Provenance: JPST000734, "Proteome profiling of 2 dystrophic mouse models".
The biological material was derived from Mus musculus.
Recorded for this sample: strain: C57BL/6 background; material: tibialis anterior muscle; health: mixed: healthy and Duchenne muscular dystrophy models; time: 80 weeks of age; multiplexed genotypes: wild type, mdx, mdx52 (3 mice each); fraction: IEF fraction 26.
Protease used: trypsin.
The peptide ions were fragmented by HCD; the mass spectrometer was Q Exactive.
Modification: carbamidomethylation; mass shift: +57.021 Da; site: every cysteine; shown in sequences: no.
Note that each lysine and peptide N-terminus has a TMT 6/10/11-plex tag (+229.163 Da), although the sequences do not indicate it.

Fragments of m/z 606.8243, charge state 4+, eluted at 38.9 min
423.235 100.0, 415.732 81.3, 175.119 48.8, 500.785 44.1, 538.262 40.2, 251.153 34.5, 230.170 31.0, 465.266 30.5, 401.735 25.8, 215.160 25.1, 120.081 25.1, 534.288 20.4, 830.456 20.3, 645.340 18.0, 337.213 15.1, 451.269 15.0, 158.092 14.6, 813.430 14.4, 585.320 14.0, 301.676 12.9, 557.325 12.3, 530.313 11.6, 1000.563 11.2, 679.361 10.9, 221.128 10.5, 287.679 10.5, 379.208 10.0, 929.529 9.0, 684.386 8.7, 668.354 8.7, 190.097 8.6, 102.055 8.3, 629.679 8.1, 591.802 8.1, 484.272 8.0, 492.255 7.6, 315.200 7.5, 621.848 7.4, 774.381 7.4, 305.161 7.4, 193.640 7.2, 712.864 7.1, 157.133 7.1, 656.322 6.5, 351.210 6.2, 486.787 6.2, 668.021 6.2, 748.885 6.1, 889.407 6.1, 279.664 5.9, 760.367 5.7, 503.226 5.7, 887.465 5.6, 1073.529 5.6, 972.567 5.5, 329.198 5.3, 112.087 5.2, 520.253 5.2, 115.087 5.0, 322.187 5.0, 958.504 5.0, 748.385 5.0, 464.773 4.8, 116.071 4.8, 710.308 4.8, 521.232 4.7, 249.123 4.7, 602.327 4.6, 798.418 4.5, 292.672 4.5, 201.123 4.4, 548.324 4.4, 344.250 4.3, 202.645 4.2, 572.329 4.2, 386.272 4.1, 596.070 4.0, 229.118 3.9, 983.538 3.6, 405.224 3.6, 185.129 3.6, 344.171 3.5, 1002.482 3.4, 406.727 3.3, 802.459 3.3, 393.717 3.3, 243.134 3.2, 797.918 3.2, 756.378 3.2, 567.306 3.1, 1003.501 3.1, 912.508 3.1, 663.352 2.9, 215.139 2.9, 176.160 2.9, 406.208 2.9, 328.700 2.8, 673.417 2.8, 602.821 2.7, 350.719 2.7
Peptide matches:
* RDTVEVALEDKGDN[Deamidated]TFR	near certain
Modifications: deamidation on N14; Formula: C98[13C]8H172N26[15N]2O36; Calculated mass: 2423.2698 Da; Precursor mass error: -0.7 ppm; Taxon: Mus musculus; Neutral mass: 2423.268 Da; Stretches of unproven order: G12-D13
Explained peaks: 175.119 y1 +R; 322.187 y2 +F; 423.235 y3 +T; 538.262 y4 +N[Deamidated]; 710.308 y6 +GD; 534.288 y7²⁺ +K; 591.802 y8²⁺ +D; 656.322 y9²⁺ +E; 712.864 y10²⁺ +L; 748.385 y11²⁺ +A; 797.918 y12²⁺ +V; 386.272 b1 +R; 193.640 b1²⁺; 251.153 b2²⁺ +D; 301.676 b3²⁺ +T; 351.210 b4²⁺ +V; 830.456 b5 +E; 415.732 b5²⁺; 929.529 b6 +V; 465.266 b6²⁺; 1000.563 b7 +A; 500.785 b7²⁺; 557.325 b8²⁺ +L; 621.848 b9²⁺ +E; 679.361 b10²⁺ +D; 572.329 b11³⁺ +K; 629.679 b13³⁺ +GD; 668.021 b14³⁺ +N[Deamidated]; 158.092 y1-NH3; 305.161 y2-NH3; 405.224 y3-H2O; 406.208 y3-NH3; 520.253 y4-H2O; 521.232 y4-NH3; 484.272 b2-NH3; 585.320 b3-NH3; 292.672 b3-H2O²⁺; 684.386 b4-NH3; 813.430 b5-NH3; 406.727 b5-H2O²⁺; 983.538 b7-NH3; 548.324 b8-H2O²⁺; 802.459 a5; 972.567 a7; 602.327 prec-H2O⁴⁺; 157.133 internal AL-CO; 185.129 internal AL; 201.123 internal TV; 215.139 internal LE-CO; 221.128 internal TF-CO; 229.118 internal VE; 243.134 internal LE; 249.123 internal TF; 530.313 internal DKG; 645.340 internal DKGD; 102.055 immonium E; 112.087 immonium R-NH3; 120.081 immonium F; 230.170 intact tag; 668.354 b14³⁺ 13C; 748.885 y11²⁺ 13C; 798.418 y12²⁺ 13C